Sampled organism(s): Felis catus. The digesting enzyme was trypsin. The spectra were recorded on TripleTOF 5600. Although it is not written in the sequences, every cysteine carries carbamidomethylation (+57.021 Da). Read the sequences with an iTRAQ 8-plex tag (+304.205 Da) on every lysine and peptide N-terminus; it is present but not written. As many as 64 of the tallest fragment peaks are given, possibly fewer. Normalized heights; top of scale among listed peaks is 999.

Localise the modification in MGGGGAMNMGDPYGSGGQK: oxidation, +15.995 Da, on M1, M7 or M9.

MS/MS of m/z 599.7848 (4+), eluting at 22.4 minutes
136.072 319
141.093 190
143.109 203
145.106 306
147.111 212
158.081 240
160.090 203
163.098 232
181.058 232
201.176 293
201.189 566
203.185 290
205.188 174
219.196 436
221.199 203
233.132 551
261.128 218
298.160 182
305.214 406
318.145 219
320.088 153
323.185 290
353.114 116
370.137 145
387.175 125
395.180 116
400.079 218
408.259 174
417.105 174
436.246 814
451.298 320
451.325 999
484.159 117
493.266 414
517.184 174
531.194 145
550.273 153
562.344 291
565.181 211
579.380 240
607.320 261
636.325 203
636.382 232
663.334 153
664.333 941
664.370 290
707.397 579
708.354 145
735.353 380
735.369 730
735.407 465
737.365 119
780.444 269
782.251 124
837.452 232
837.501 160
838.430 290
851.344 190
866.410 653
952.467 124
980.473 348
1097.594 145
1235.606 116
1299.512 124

A modification at M9 accounts for b7 at 866.410 and b8 at 980.473, whereas one at M7 does not. Localization to M9 is in line with b1 at 436.246, b5 at 664.333 and b6 at 735.369; localization to M1 is not. The modified site is M9, giving MGGGGAMNM(ox)GDPYGSGGQK.

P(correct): 0.95
Ions assigned: 451.325 y1 | 579.380 y2 | 636.382 y3 | 780.444 y5 | 837.452 y6 | 1097.594 y8 | 436.246 b1 | 493.266 b2 | 607.320 b4 | 664.333 b5 | 735.369 b6 | 866.410 b7 | 980.473 b8 | 1299.512 b11 | 562.344 y2-NH3 | 408.259 a1 | 318.145 int PYG | 320.088 int M(ox)GD | 136.072 imm Y